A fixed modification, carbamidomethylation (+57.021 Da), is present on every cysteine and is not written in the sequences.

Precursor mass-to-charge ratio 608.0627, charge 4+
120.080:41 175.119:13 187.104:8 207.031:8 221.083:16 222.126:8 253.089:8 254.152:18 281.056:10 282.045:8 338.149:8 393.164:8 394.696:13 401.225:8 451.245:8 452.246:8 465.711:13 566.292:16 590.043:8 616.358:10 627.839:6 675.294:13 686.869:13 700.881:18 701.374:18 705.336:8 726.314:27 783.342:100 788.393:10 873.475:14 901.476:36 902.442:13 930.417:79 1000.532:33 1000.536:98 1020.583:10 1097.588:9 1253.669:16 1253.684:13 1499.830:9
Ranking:
- DHWVHILVPVGFVFGCYLDR, probability 0.99
Modifications: only the fixed ones
Elemental formula: C116H165N29O27S
Calculated mass: 2428.2150 Da
Intensity explained: 72%
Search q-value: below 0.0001
Order not shown by the fragments: D1-H2, W3-H5, V10-G11, Y17-D19
Annotation: y1+ = 175.119, y4+ = 566.292, y5+ = 726.314, y6+ = 783.342, y7+ = 930.417, y7++ = 465.711, b2+ = 253.089, b5+ = 675.294, b5++ = 338.149, b6+ = 788.393, b6++ = 394.696, b7+ = 901.476, b7++ = 451.245, b8+ = 1000.536, b9+ = 1097.588, b11+ = 1253.684, b12++ = 700.881, b13+ = 1499.830, a7+ = 873.475, internal PVG = 254.152, imm. F = 120.080

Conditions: The sample was prepared from Sus scrofa domesticus. Recorded for this sample: material: spermatozoa. The sample was digested using trypsin. MS/MS acquired on TripleTOF 5600.